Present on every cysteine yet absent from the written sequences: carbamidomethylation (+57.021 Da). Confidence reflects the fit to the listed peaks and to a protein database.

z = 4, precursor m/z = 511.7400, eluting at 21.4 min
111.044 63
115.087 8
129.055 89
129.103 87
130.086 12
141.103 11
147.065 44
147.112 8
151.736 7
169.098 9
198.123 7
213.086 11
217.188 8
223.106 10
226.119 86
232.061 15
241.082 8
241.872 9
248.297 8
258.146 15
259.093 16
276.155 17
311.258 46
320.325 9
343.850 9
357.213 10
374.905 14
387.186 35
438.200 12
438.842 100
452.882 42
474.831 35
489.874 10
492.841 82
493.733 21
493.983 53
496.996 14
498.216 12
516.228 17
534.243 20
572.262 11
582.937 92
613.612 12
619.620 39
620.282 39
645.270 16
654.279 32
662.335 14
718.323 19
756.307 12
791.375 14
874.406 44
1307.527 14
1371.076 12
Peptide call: APQPDVKEEEEEKEEEK with an M+1 precursor (strong, 85%); or none of these (very weak, 15%)
Mods: none
Backbone bonds with an ion: 10 of 16
Stretches of unproven order: P4-V6
Interpreted peaks: y14^3+ = 582.937 | y1-H2O = 129.103 | y16^4+ 13C = 493.983 | y3-H2O = 387.186 | y10^2+ = 654.279 | y16^4+ = 493.733 | y4 = 534.243 | y11^2+ = 718.323 | y2 = 276.155 | y4-H2O = 516.228 | y10-H2O^2+ = 645.270 | y2-H2O = 258.146 | y6 = 791.375 | y5 = 662.335 | y10 = 1307.527 | y1-NH3 = 130.086 | internal PQPD = 438.200 | a2 = 141.103 | internal VKE = 357.213 | b2 = 169.098 | y1 = 147.112

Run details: The specimen is from Homo sapiens. Spectra were acquired by HCD fragmentation.